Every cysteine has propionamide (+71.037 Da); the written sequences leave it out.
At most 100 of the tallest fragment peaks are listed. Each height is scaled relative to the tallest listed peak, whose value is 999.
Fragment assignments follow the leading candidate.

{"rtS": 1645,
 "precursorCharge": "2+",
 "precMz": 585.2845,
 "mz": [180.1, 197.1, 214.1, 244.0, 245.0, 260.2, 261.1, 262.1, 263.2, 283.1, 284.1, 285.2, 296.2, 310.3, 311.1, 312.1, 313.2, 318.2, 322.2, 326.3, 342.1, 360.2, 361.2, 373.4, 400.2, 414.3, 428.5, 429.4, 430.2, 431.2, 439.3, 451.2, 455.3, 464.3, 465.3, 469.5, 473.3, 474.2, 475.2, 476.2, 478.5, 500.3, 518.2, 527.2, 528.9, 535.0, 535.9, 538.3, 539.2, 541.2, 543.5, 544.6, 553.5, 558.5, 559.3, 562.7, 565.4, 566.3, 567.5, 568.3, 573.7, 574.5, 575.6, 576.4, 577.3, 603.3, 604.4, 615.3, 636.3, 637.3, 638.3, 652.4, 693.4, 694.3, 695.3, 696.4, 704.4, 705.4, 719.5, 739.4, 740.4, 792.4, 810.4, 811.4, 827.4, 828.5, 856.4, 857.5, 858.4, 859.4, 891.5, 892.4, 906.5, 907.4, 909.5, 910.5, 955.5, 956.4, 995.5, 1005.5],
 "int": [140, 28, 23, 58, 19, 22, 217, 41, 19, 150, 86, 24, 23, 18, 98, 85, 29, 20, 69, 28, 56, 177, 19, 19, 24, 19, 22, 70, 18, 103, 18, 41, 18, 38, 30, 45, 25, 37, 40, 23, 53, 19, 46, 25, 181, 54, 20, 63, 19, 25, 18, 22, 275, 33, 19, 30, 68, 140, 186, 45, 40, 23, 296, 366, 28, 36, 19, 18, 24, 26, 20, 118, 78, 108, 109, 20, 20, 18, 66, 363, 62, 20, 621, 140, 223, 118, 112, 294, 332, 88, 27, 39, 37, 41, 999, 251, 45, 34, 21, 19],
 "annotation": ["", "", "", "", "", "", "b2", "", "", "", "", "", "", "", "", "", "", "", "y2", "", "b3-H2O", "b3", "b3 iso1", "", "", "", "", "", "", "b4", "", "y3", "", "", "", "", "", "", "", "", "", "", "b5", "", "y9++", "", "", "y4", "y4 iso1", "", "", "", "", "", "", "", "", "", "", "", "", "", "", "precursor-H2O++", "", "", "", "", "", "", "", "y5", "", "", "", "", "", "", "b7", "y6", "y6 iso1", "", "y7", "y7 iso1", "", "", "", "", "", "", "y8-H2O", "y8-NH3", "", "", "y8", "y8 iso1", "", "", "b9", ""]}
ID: LM(ox)VASNSEFR
Conf.: 99%
Next best: n/a
Mods: oxidation on M2
Chemical formula: C49H80N14O17S
Mass error: -0.2 ppm
Cleavages seen: 9 of 9
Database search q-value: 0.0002
Order not fixed by the main ion series: none

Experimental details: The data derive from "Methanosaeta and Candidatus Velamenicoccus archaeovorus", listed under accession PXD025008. Recorded for this sample: run type: fraction series; organism: Methanosaeta and Candidatus Velamenicoccus archaeovorus (enrichment culture); material: cells; medium: methanogenic medium with limonene as carbon source; extract: 10 000 S pellet (10kS cells); fraction: gel slice 02. Protease used: trypsin. Instrument used: LTQ Orbitrap Velos. Fragmentation used: CID. Fragment masses are of low resolution, good to about 0.5 m/z.